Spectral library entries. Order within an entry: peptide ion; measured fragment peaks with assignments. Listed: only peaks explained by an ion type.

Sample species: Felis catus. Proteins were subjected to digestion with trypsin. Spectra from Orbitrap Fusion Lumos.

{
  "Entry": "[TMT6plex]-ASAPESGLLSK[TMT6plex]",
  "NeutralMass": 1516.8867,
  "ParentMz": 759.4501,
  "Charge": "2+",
  "mz_values": [227.102, 230.170, 273.212, 301.207, 360.243, 370.229, 376.275, 388.239, 431.281, 441.264, 459.275, 463.307, 484.241, 521.310, 530.317, 576.391, 597.323, 657.376, 685.370, 689.477, 746.494, 750.445, 772.404, 829.424, 833.528, 914.510, 942.508, 962.568, 1041.609, 1055.590, 1059.621, 1130.655, 1142.627, 1217.687],
  "intensity_values": [6, 82, 23, 35, 10, 3, 26, 49, 35, 4, 63, 33, 4, 2, 7, 29, 4, 6, 20, 7, 16, 24, 9, 13, 27, 9, 23, 8, 4, 17, 100, 18, 14, 29],
  "annotation": ["int PE", "whole tag", "a(1)", "b(1)", "a(2)", "b(2)-18", "y(1)", "b(2)", "a(3)", "b(3)-18", "b(3)", "y(2)", "int PESGL", "y(8)-18^2", "y(8)^2", "y(3)", "int PESGLL", "a(5)", "b(5)", "y(4)", "y(5)", "precursor-18^2", "b(6)", "b(7)", "y(6)", "a(8)", "b(8)", "y(7)", "y(8)-18", "b(9)", "y(8)", "y(9)", "b(10)", "y(10)"]
}
Est. probability: 0.99

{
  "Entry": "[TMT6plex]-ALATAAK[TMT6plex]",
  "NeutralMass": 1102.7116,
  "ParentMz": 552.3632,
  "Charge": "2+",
  "mz_values": [230.170, 273.212, 301.207, 376.275, 386.296, 414.291, 447.312, 457.334, 485.328, 518.349, 543.357, 543.849, 558.382, 568.364, 586.375, 619.396, 639.403, 657.412, 690.434, 728.450, 785.501, 803.517],
  "intensity_values": [100, 26, 70, 52, 11, 52, 30, 8, 43, 34, 21, 9, 5, 7, 33, 51, 7, 30, 62, 27, 3, 61],
  "annotation": ["whole tag", "a(1)", "b(1)", "y(1)", "a(2)", "b(2)", "y(2)", "a(3)", "b(3)", "y(3)", "precursor-18^2", "precursor-17^2", "a(4)", "b(4)-18", "b(4)", "y(4)", "b(5)-18", "b(5)", "y(5)", "b(6)", "y(6)-18", "y(6)"]
}
Est. probability: 0.99

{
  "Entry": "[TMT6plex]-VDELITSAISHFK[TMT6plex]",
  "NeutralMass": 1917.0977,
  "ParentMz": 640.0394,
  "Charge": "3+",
  "mz_values": [110.071, 230.170, 328.221, 330.705, 374.221, 376.276, 444.266, 449.275, 523.344, 573.307, 660.403, 686.393, 747.436, 799.475, 860.516, 900.527, 969.545, 1040.580, 1058.592, 1171.675, 1258.705],
  "intensity_values": [20, 38, 10, 18, 20, 100, 10, 9, 54, 18, 28, 61, 43, 27, 10, 10, 15, 12, 16, 8, 12],
  "annotation": ["H immonium", "whole tag", "int LIT", "y(3)^2", "y(4)^2", "y(1)", "b(2)", "y(10)^3", "y(2)", "b(3)", "y(3)", "b(4)", "y(4)", "b(5)", "y(5)", "b(6)", "b(7)-18", "b(8)-18", "b(8)", "b(9)", "b(10)"]
}
Est. probability: 0.99

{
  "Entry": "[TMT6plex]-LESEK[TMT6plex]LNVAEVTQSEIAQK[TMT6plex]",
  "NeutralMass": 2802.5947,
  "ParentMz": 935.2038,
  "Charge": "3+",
  "mz_values": [230.170, 376.276, 504.335, 523.319, 575.372, 636.882, 686.417, 688.455, 721.935, 786.456, 817.497, 835.990, 877.512, 886.515, 904.530, 929.199, 985.056, 994.052, 1032.586, 1049.578, 1058.584, 1115.116, 1133.636, 1361.741, 1432.774],
  "intensity_values": [60, 35, 27, 12, 58, 79, 69, 24, 55, 100, 19, 54, 26, 32, 33, 16, 10, 12, 13, 12, 30, 14, 23, 14, 14],
  "annotation": ["whole tag", "y(1)", "y(2)", "b(5)^2", "y(3)", "b(7)^2", "b(8)^2", "y(4)", "b(9)^2", "b(10)^2", "y(5)", "b(11)^2", "b(12)-18^2", "b(12)^2", "y(6)", "precursor-18^3", "b(14)-18^2", "b(14)^2", "y(7)", "b(15)-18^2", "b(15)^2", "b(16)^2", "y(8)", "y(10)", "y(11)"]
}
Est. probability: 0.99